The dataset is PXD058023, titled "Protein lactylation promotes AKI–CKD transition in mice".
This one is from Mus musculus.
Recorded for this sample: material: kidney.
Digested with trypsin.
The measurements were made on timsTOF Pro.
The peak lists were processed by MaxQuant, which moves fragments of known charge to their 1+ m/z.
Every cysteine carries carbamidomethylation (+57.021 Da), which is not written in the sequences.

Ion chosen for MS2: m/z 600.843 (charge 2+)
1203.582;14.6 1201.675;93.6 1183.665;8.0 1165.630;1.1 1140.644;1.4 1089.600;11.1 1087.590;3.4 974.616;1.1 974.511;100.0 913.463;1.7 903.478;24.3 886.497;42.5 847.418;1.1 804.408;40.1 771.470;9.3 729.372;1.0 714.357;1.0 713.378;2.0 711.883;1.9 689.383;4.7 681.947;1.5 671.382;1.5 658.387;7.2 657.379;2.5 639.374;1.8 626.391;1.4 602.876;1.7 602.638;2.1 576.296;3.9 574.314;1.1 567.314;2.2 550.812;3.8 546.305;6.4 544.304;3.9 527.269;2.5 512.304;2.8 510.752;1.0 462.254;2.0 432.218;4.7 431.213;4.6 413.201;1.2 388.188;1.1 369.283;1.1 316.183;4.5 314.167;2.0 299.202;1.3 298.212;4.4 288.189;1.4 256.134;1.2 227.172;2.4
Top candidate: IIAVDINK[Lactyl]DK (confidence 80%); else IIAVDINKDK[Lactyl] (confidence 10%)
From protein: Alcohol dehydrogenase 1 (Adh1, P00329); Residues: 220-229; Taxon: Mus musculus; Measured neutral mass: 1199.671 Da
Ions assigned, taking the likeliest candidate: 462.25 -> y3; 576.30 -> y4; 689.38 -> y5; 804.41 -> y6; 903.48 -> y7; 974.51 -> y8; 1087.59 -> y9; 544.30 -> y9^2+; 227.17 -> b2; 298.21 -> b3; 512.30 -> b5; 671.38 -> y5-H2O